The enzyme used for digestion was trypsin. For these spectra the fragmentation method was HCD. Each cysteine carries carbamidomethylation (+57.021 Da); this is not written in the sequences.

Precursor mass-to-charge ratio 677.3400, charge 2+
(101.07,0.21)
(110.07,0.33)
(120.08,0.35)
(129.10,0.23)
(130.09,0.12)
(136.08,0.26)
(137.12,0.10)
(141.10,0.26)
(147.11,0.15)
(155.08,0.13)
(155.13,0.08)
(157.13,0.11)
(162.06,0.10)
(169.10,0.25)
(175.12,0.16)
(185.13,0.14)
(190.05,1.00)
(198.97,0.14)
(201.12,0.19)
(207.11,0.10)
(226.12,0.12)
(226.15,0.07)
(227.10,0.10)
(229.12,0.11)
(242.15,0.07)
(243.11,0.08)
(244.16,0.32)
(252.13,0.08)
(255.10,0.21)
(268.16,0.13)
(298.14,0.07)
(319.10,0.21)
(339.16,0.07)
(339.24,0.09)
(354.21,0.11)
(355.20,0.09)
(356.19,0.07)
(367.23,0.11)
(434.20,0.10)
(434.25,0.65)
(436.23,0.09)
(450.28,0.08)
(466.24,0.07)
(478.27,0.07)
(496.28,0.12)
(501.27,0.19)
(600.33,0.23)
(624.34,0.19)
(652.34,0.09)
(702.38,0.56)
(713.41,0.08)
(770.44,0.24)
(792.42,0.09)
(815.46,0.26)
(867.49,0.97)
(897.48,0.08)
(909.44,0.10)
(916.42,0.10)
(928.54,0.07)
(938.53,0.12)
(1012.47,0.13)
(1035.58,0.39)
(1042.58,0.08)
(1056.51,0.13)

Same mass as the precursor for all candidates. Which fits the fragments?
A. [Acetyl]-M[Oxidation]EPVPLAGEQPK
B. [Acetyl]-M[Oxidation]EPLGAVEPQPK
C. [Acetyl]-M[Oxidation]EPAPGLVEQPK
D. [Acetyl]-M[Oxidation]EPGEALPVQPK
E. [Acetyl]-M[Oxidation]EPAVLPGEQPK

[Acetyl]-M[Oxidation]EPAPGLVEQPK (C). Matching the b and y ions to the spectrum gives 7 for A, 6 for B, 12 for C, 6 for D and 9 for E.

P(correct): 99%
Identified fragments:
mz,ion
101.07,imm. Q
129.10,y1-H2O
130.09,y1-NH3
141.10,PA-CO internal
147.11,y1
155.08,PG internal
162.06,a1
169.10,PA internal
190.05,b1
201.12,VE-CO internal
226.12,QP internal
226.15,y2-H2O
227.10,EP internal
229.12,VE internal
244.16,y2
255.10,b2-CH4SO
268.16,PGL internal
298.14,EPA internal
319.10,b2
354.21,y3-H2O
355.20,y3-NH3
367.23,PGLV internal
434.25,y8++
496.28,PGLVE internal
501.27,y4
600.33,y5
624.34,PGLVEQ internal
713.41,y6
770.44,y7
867.49,y8
938.53,y9
1035.58,y10